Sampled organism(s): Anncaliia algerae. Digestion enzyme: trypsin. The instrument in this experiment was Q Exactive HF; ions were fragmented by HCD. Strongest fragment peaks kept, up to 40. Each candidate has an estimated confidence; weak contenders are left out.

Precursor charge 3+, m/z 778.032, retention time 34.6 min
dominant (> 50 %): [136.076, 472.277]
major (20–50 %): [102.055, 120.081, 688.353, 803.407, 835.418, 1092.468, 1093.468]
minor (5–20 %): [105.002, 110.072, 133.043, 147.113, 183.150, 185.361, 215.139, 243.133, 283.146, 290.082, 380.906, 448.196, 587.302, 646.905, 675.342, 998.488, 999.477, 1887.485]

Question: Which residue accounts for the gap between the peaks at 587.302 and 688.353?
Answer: The gap is 101.051, which matches threonine (T), residue mass 101.048.

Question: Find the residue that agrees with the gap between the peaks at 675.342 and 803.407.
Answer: Subtraction gives 128.065, which matches the residue mass of glutamine (Q) (128.059).

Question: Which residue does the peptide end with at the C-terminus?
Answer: K, lysine.

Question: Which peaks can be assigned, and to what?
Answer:
- 147.11: y1 +K
- 472.28: y4 +PLD
- 587.30: y5 +D
- 688.35: y6 +T
- 835.42: y7 +F
- 998.49: y8 +Y
- 675.34: b5
- 803.41: b6 +Q
- 1092.47: b8 +C(cam)E
- 215.14: internal EI-CO
- 243.13: internal EI
- 290.08: internal C(cam)E
- 102.06: imm(E)
- 120.08: imm(F)
- 133.04: imm(C(cam))
- 136.08: imm(Y)
- 1093.47: b8 13C

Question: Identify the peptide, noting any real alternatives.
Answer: LREFEQC(cam)EIEYFTDPLDK (99%)

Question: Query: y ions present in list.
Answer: y1, y4, y5, y6, y7 and y8.